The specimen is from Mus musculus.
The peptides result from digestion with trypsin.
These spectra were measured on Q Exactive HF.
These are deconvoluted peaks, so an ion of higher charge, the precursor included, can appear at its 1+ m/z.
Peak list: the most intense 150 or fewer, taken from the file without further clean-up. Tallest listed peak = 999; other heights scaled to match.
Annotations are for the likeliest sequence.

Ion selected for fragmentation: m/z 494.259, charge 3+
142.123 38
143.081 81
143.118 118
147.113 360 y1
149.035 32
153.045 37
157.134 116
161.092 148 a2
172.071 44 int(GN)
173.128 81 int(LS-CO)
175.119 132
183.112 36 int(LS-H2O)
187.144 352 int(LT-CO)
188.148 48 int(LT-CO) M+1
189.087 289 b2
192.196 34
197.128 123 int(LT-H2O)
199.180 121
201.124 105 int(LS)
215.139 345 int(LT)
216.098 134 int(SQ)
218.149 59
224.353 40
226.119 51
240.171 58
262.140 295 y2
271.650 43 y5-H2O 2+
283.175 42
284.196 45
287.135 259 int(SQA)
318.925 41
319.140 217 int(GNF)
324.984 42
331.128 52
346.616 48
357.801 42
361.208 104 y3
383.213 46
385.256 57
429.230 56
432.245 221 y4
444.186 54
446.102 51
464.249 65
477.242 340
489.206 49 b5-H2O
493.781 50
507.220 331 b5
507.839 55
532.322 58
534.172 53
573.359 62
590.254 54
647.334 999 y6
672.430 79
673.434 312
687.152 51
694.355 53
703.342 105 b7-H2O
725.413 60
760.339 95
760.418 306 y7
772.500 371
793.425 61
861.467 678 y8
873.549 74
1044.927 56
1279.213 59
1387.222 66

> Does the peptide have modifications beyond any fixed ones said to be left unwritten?
Modifications to report: none.

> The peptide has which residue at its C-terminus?
Residue: lysine (K).

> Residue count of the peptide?
It contains 14 residues.

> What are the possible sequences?
- STGNFLTLSQAVDK, 99%